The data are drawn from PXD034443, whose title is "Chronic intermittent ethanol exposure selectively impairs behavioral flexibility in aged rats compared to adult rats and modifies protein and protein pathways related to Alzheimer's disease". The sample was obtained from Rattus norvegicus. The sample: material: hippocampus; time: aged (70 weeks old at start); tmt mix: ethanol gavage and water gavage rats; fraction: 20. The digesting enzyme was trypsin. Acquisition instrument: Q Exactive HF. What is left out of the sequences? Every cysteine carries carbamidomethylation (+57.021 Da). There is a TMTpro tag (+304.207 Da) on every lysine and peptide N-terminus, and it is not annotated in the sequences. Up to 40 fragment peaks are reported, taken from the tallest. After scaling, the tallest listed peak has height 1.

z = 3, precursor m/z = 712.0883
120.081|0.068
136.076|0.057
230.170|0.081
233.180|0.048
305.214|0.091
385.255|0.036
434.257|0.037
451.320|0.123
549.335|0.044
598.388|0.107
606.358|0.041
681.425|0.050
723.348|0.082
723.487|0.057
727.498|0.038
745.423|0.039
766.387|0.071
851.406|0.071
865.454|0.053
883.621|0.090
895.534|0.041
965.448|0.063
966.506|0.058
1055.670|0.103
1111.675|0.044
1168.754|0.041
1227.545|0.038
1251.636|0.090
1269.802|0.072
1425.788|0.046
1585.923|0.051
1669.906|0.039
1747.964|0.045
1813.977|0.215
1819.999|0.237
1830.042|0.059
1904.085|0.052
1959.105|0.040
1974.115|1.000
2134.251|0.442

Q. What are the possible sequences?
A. PFGCVTLGDKK
Est. probability: 99%
Could also be: none found

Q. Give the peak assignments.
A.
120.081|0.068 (Imm-F)
136.076|0.057 (unassigned)
230.170|0.081 (unassigned)
233.180|0.048 (unassigned)
305.214|0.091 (tag ion)
385.255|0.036 (unassigned)
434.257|0.037 (unassigned)
451.320|0.123 (y1)
549.335|0.044 (b2)
598.388|0.107 (unassigned)
606.358|0.041 (b3)
681.425|0.050 (unassigned)
723.348|0.082 (unassigned)
723.487|0.057 (unassigned)
727.498|0.038 (unassigned)
745.423|0.039 (unassigned)
766.387|0.071 (b4)
851.406|0.071 (unassigned)
865.454|0.053 (b5)
883.621|0.090 (y2)
895.534|0.041 (unassigned)
965.448|0.063 (unassigned)
966.506|0.058 (b6)
1055.670|0.103 (y4)
1111.675|0.044 (unassigned)
1168.754|0.041 (y5)
1227.545|0.038 (unassigned)
1251.636|0.090 (b9)
1269.802|0.072 (y6)
1425.788|0.046 (unassigned)
1585.923|0.051 (y9)
1669.906|0.039 (unassigned)
1747.964|0.045 (unassigned)
1813.977|0.215 (unassigned)
1819.999|0.237 (unassigned)
1830.042|0.059 (unassigned)
1904.085|0.052 (unassigned)
1959.105|0.040 (unassigned)
1974.115|1.000 (unassigned)
2134.251|0.442 (prec)

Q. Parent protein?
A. CaM kinase-like vesicle-associated protein (Camkv, Q63092), residues 2 to 12 (shared; other genes: 1).